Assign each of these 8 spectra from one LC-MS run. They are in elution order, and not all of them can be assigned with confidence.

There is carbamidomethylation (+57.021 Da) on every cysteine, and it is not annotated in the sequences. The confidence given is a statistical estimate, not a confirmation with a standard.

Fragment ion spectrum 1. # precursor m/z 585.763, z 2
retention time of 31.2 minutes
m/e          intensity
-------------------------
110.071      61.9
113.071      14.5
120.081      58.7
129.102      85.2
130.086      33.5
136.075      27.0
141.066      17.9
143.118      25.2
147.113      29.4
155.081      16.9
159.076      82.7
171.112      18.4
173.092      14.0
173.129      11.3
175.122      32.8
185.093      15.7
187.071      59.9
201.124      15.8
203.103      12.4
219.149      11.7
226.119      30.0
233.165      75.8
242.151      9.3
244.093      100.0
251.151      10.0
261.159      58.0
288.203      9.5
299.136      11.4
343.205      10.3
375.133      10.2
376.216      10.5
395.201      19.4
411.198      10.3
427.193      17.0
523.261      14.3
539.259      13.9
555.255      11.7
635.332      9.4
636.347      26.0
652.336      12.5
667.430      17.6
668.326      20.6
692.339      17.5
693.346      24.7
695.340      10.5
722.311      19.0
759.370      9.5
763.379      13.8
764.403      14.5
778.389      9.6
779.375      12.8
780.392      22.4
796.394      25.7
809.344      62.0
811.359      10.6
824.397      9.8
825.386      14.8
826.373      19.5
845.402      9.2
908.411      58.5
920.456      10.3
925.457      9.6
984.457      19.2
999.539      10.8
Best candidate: no peptide assigned
Observed mass: 1169.511 Da

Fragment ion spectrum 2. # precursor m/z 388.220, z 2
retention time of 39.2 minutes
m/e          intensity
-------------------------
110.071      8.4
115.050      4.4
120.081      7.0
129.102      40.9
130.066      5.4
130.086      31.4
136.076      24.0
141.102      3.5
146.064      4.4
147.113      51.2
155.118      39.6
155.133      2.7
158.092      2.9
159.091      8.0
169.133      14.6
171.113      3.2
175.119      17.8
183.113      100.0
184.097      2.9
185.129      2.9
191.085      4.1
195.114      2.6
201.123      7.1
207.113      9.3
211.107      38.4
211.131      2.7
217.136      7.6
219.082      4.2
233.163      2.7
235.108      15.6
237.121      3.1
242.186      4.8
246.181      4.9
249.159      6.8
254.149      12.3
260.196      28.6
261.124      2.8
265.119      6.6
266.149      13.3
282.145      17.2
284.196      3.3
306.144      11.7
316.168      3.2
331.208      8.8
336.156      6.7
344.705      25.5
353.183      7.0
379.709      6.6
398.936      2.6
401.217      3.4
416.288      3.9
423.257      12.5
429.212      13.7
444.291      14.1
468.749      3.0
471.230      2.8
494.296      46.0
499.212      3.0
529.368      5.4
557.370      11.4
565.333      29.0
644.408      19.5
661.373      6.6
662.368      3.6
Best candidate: D[Dehydrated]IAAYIK
Probability: 90%
Not ruled out: none
Modified residues: dehydration on D1
Calculated monoisotopic mass: 774.4276 Da
From protein: Dynein light chain 2, cytoplasmic (DYNLL2, Q96FJ2)
Observed mass: 774.425 Da
Ion assignments: 147.11 is y1, 260.20 is y2, 423.26 is y3, 494.30 is y4, 565.33 is y5, 211.11 is b2, 282.15 is b3, 353.18 is b4, 129.10 is y1-H2O, 130.09 is y1-NH3, 242.19 is y2-H2O, 183.11 is a2, 254.15 is a3, 379.71 is p-NH3^2, 185.13 is int IA, 207.11 is int AY-CO, 235.11 is int AY, 306.14 is int AAY, 136.08 is immonium Y

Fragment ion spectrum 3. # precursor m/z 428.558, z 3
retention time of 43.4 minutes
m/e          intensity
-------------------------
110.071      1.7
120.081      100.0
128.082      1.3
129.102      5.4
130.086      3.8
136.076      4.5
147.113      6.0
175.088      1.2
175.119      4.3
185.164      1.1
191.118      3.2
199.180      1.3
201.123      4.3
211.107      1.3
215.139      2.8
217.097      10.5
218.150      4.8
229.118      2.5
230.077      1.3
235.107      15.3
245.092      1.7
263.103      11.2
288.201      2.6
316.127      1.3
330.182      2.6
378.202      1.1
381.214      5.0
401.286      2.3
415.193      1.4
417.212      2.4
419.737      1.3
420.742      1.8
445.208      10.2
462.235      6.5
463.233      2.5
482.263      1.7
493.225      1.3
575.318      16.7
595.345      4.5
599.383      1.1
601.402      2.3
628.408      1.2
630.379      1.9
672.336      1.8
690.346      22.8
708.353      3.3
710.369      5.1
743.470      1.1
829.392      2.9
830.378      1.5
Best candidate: LYANLDLDFAK as its M+1 isotope
Probability: 90%
Not ruled out: none
Modified residues: none
Calculated monoisotopic mass: 1281.6605 Da
From protein: Rapamycin-insensitive companion of mTOR (RICTOR, Q6R327)
Observed mass: 1282.652 Da (M+1 peak)
Ion assignments: 147.11 is y1, 218.15 is y2, 708.35 is y6, 462.24 is b4, 575.32 is b5, 690.35 is b6, 129.10 is y1-H2O, 130.09 is y1-NH3, 201.12 is y2-NH3, 330.18 is b3-H2O, 445.21 is b4-NH3, 672.34 is b6-H2O, 229.12 is int LD, 235.11 is int YA, 263.10 is int DF, 120.08 is immonium F, 136.08 is immonium Y

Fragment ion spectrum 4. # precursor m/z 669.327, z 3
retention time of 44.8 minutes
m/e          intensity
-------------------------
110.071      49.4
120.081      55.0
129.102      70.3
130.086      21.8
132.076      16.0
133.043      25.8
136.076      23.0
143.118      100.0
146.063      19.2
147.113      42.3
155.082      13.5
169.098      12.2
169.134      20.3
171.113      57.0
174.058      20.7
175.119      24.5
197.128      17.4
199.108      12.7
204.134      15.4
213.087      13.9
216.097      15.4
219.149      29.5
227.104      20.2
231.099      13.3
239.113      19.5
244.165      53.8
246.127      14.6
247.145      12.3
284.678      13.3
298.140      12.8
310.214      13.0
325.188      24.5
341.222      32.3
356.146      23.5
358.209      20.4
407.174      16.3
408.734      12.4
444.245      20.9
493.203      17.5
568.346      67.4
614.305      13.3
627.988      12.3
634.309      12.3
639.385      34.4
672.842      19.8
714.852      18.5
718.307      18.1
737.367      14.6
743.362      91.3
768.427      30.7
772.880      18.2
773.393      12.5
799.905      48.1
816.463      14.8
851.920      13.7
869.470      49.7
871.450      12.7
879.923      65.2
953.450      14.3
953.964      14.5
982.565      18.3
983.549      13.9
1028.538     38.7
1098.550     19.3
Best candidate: VFCIGPVFRAEDSNTHR as its M+1 isotope
Probability: 99%
Not ruled out: none
Modified residues: only the fixed ones
Calculated monoisotopic mass: 2003.9636 Da
From protein: Aspartate--tRNA ligase, cytoplasmic (Dars1, Q922B2)
Observed mass: 2004.959 Da (M+1 peak)
Ion assignments: 175.12 is y1, 614.31 is y5, 714.85 is y12^2, 743.36 is y13^2, 799.91 is y14^2, 879.92 is y15^2, 953.45 is y16^2, 247.15 is b2, 407.17 is b3, 773.39 is b7, 219.15 is a2, 110.07 is immonium H, 120.08 is immonium F, 133.04 is immonium C(cam)

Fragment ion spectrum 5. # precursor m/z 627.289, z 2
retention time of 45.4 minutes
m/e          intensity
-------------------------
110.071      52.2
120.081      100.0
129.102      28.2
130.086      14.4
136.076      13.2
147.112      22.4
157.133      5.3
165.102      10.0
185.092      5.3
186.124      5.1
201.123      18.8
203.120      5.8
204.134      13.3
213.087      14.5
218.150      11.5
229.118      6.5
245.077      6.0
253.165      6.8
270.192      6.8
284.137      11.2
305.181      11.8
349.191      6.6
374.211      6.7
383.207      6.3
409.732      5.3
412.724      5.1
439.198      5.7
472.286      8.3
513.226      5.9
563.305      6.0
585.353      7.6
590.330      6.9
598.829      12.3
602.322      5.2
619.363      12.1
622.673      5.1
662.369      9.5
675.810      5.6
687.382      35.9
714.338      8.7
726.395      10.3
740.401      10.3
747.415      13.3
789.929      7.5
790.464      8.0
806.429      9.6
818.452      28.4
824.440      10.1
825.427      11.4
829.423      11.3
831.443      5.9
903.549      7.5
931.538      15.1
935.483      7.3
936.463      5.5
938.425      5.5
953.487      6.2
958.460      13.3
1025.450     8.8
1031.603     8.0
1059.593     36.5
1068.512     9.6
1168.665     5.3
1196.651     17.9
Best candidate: DLSSHNNHMAK
Probability: 85%
Not ruled out: none
Modified residues: none
Calculated monoisotopic mass: 1252.5619 Da
From protein: Creatine kinase B-type (Ckb, Q04447)
Observed mass: 1252.563 Da
Ion assignments: 147.11 is y1, 218.15 is y2, 349.19 is y3, 714.34 is y6, 938.43 is y8, 1025.45 is y9, 513.23 is y9^2, 229.12 is b2, 129.10 is y1-H2O, 130.09 is y1-NH3, 201.12 is a2, 110.07 is immonium H

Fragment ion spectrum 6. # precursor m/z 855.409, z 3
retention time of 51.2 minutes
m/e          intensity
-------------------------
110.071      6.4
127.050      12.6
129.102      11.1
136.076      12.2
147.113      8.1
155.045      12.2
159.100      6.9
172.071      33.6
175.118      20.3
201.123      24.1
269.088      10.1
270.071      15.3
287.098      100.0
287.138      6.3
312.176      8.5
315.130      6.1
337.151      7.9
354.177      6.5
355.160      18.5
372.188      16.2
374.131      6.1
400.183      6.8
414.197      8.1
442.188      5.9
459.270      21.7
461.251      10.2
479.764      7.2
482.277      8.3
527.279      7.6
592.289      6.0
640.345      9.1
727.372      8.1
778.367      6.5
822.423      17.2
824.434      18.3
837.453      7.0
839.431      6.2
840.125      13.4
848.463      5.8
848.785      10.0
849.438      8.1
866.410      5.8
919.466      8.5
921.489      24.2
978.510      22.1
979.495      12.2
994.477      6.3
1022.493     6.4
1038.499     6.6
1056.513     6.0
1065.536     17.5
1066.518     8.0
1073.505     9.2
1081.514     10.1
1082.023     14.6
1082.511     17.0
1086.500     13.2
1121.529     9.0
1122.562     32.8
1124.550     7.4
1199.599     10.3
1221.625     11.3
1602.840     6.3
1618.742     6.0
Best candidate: NGVEVPFMREMAGAWHM[Oxidation]TVEQK as its M+1 isotope
Probability: 15%
Not ruled out: NGVEVPFMREM[Oxidation]AGAWHMTVEQK as its M+1 isotope - 10%; NGVEVPFM[Oxidation]REMAGAWHMTVEQK as its M+1 isotope - 10%; NGVEVPFMREMAGAW[Oxidation]HMTVEQK as its M+1 isotope - 5%
Same sequence; the site is what is uncertain.
Observed mass: 2563.205 Da (M+1 peak)
Ion assignments (top candidate): 147.11 is y1, 1082.51 is y18^2, 172.07 is b2, 400.18 is b4, 129.10 is y1-H2O, 1056.51 is y8-H2O, 1073.51 is y18-H2O^2, 155.05 is b2-NH3, 372.19 is a4, 110.07 is immonium H

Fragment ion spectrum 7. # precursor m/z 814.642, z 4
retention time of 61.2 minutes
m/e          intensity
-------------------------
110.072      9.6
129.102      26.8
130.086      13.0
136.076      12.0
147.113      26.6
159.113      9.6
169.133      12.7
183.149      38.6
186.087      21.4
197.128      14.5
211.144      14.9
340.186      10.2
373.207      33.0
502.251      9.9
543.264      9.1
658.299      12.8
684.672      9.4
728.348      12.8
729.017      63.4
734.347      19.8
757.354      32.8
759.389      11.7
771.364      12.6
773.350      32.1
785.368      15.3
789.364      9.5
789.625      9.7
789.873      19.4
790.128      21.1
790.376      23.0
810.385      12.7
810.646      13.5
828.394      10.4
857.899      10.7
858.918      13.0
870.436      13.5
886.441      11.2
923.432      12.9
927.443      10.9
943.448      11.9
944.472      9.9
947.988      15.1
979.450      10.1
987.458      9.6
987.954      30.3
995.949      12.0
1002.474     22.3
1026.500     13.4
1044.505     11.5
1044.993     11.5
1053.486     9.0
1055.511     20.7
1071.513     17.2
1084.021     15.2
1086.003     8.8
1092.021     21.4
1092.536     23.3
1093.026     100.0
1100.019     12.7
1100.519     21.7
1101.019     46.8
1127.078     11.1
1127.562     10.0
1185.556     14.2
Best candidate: VPM[Oxidation]NTVDLGQPIEEW[Oxidation]RDLQGGEKEEPEK
Probability: 65%
Not ruled out: none
Observed mass: 3254.539 Da
Ion assignments: 147.11 is y1, 373.21 is y3, 502.25 is y4, 759.39 is y6, 1002.47 is y9, 858.92 is y14^2, 923.43 is y15^2, 987.95 is y16^2, 1044.51 is y17^2, 1093.03 is y18^2, 729.02 is y18^3, 1185.56 is y20^2, 828.39 is y21^3, 789.87 is y27^4, 197.13 is b2, 773.35 is b7, 886.44 is b8, 943.45 is b9, 1071.51 is b10, 129.10 is y1-H2O, 130.09 is y1-NH3, 927.44 is y8-H2O, 979.45 is y16-NH3^2, 1084.02 is y18-H2O^2, 169.13 is a2, 810.39 is p-NH3^4, 183.15 is int PI-CO, 186.09 is int GQ, 211.14 is int PI, 340.19 is int PIE, 790.13 is y27^4 isotope, 790.38 is y27^4 2nd isotope

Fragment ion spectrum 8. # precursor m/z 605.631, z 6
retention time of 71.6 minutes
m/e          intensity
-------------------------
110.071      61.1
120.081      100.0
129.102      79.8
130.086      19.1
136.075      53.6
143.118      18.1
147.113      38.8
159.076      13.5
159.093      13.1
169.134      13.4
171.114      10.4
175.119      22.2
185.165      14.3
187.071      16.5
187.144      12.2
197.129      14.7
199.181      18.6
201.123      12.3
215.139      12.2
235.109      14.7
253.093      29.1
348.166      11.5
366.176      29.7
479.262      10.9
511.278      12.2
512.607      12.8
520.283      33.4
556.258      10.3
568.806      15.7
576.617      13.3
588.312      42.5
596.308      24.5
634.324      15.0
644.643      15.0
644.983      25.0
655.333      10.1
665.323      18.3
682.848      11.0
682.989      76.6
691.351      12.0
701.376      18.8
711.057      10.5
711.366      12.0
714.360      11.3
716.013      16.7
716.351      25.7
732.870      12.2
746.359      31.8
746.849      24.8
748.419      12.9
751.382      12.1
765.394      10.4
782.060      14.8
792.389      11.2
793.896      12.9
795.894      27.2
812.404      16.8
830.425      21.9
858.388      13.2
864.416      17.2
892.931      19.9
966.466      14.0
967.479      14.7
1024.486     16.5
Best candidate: HDIIGEFKVPMNTVDFGHVTEEWRDLQSAEK as its M+1 isotope
Probability: 98%
Not ruled out: none
Modified residues: none
Calculated monoisotopic mass: 3626.7464 Da
Observed mass: 3627.742 Da (M+1 peak)
Ion assignments: 147.11 is y1, 746.36 is y12^2, 795.89 is y13^2, 864.42 is y14^2, 576.62 is y14^3, 892.93 is y15^2, 966.47 is y16^2, 644.64 is y16^3, 682.99 is y17^3, 716.01 is y18^3, 253.09 is b2, 366.18 is b3, 479.26 is b4, 665.32 is b6, 812.40 is b7, 520.28 is b9^2, 568.81 is b10^2, 634.32 is b11^2, 691.35 is b12^2, 129.10 is y1-H2O, 130.09 is y1-NH3, 348.17 is b3-H2O, 511.28 is b9-H2O^2, 732.87 is b13-H2O^2, 143.12 is int IG-CO, 159.08 is int SA, 169.13 is int VP-CO, 171.11 is int IG, 187.07 is int GE, 197.13 is int VP, 201.12 is int TV, 110.07 is immonium H, 120.08 is immonium F, 159.09 is immonium W, 644.98 is y16^3 isotope, 716.35 is y18^3 isotope

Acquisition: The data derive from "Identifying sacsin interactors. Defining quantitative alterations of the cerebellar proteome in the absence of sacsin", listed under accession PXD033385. The study covers Homo sapiens and Mus musculus. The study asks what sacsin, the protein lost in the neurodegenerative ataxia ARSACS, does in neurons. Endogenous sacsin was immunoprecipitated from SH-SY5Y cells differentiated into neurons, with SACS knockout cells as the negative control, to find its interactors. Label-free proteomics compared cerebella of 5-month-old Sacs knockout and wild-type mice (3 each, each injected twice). Mouse cerebellum lysed in 8 M urea, in-solution trypsin digestion, label-free nLC-ESI-MS/MS on Orbitrap Exploris 480; sacsin immunoprecipitation eluates from differentiated SH-SY5Y cells analysed on Q Exactive HF. The sample: strain: C57BL/6; material: cerebellum; genotype: wild type; extract: whole tissue lysate (8 M urea); method: Orbitrap Exploris 480. Cleavage enzyme: trypsin. Fragmentation by HCD.